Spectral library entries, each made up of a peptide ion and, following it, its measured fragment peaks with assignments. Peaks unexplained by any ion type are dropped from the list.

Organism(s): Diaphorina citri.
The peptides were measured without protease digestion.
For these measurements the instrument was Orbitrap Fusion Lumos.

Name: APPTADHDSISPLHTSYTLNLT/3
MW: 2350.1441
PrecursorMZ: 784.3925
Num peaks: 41
102.055 14 y1-H2O
110.072 24 imm. H
120.066 18 y1
136.076 20 imm. Y
141.102 75 a2
169.097 59 b2
171.113 8 int. PT-CO
183.113 9 int. SI-H2O
183.149 9 int. PL-CO
199.108 10 int. PT
200.139 31 int. LN-CO
201.124 10 int. SI
211.145 9 int. PL
215.139 20 y2-H2O
228.135 26 int. LN
233.149 30 y2
266.151 14 b3
329.183 14 y3-H2O
482.227 9 int. PPTAD
553.265 8 b6
690.329 8 b7
720.353 15 b14++
770.876 21 b15++
778.394 8 precursor-H2O+++
793.406 10 y7-H2O
805.374 19 b16-H2O++
814.387 14 b16++
886.920 20 b17-H2O++
895.923 18 b17++
937.441 79 b18-H2O++
946.447 37 b18++
993.988 36 b19-H2O++
1002.984 33 b19++
1005.471 15 b10
1032.506 13 y9-NH3
1051.006 21 b20-H2O++
1051.508 35 b20-NH3++
1060.011 100 b20++
1083.520 12 y20-NH3++
1092.510 16 b11
1302.640 14 b13
Probability correct: 99%